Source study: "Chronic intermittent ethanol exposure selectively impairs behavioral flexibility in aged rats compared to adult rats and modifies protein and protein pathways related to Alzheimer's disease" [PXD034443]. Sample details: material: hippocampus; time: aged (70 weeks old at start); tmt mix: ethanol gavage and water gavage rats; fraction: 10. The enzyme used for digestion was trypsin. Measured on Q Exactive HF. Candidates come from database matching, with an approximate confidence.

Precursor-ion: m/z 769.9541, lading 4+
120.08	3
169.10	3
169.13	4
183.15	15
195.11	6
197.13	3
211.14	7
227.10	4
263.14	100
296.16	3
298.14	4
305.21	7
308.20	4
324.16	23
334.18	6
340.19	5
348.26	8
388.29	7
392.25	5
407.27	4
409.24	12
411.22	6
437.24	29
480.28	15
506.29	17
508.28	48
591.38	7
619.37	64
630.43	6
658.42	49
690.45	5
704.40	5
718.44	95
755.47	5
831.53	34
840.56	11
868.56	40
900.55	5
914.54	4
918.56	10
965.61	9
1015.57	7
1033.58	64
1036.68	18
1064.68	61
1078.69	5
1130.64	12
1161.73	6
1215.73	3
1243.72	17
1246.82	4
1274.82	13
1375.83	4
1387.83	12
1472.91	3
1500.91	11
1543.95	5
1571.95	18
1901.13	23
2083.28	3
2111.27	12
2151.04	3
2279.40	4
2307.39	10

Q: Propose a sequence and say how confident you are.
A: (tmtpro)-SNLVISDPIPGAK(tmtpro)PLPVPPELAPF
Confidence: 0.99

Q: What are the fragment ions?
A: 263.14: y2, 718.44: b4, 619.37: b3, 1033.58: b7, 658.42: PGAK(tmtpro) internal, 508.28: PPELA internal, 868.56: PIPGAK(tmtpro) internal, 831.53: b5, 437.24: PPEL internal, 1901.13: b13, 324.16: PPE internal, 1243.72: b9, 506.29: b2, 183.15: PI-28 internal, 2111.27: b15, 1130.64: b8, 918.56: b6, 2307.39: b17, 305.21: cleaved tag, 211.14: PI internal, 591.38: a3, 1015.57: b7-18, 195.11: PP internal, 334.18: y3, 411.22: PELA internal, 900.55: b6-18, 340.19: PEL internal, 755.47: PGAK(tmtpro)P internal, 690.45: a4, 392.25: b1, 407.27: PLPV internal, 227.10: PE internal, 2279.40: a17, 169.13: PV-28 internal, 308.20: PIP internal, 1215.73: a9, 197.13: PV internal, 120.08: F immonium, 2083.28: a15, 169.10: AP internal

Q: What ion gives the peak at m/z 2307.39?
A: The annotation at m/z 2307.39 is b17, which stands for the first 17 residues (SNLVISDPIPGAKPLPV), charge 1+.